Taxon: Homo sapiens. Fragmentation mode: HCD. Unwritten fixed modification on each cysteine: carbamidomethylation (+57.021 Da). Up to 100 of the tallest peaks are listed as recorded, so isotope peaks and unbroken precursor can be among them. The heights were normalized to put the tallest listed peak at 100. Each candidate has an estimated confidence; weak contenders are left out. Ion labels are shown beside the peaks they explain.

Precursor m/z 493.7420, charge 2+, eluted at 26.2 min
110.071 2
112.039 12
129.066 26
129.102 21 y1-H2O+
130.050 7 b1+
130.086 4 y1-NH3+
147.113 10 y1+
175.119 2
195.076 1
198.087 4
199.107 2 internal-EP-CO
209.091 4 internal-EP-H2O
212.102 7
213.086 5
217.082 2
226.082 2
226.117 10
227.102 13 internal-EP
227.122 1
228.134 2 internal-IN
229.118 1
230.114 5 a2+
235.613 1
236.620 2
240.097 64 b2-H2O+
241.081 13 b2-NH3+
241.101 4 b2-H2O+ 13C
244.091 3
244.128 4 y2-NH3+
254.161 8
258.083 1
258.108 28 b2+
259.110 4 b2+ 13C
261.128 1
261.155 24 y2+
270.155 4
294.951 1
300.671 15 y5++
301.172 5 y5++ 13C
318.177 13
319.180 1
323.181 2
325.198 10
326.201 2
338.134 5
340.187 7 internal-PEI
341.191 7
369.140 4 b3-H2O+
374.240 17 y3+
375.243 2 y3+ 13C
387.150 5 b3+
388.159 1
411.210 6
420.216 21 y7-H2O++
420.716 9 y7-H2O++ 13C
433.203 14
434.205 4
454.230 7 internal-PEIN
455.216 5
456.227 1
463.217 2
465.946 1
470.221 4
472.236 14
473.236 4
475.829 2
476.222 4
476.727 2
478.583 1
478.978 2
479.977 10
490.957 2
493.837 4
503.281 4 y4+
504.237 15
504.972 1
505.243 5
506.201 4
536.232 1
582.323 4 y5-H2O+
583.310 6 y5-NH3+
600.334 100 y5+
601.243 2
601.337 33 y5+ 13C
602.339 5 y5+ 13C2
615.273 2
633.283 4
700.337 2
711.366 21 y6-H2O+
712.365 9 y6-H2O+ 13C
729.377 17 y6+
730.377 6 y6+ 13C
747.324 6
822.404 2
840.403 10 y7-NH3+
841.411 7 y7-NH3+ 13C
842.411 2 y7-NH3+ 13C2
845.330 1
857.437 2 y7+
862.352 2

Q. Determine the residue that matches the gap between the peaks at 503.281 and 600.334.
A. The separation is 97.053, consistent with proline (P) at residue mass 97.053.

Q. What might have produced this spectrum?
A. (+42.01)-SQEPEINK - 0.99